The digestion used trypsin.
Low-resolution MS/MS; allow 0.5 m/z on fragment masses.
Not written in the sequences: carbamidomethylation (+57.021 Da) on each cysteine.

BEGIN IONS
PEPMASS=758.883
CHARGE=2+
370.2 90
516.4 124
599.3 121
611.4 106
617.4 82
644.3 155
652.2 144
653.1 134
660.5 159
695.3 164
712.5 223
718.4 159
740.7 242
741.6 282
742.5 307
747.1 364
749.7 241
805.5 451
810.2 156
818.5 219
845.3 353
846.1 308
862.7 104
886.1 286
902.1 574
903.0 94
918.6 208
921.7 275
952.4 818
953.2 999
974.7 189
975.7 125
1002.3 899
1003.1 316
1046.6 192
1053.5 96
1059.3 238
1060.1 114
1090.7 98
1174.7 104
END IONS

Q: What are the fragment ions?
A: 617.4 (y5), 718.4 (y6 +T), 805.5 (y7 +S), 918.6 (y8 +I), 1046.6 (y9 +Q), 1174.7 (y10 +Q), 599.3 (b5), 712.5 (b6 +I), 695.3 (b6-NH3)

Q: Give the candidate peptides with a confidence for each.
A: DNLQQISTQINDK
Est. probability: 99%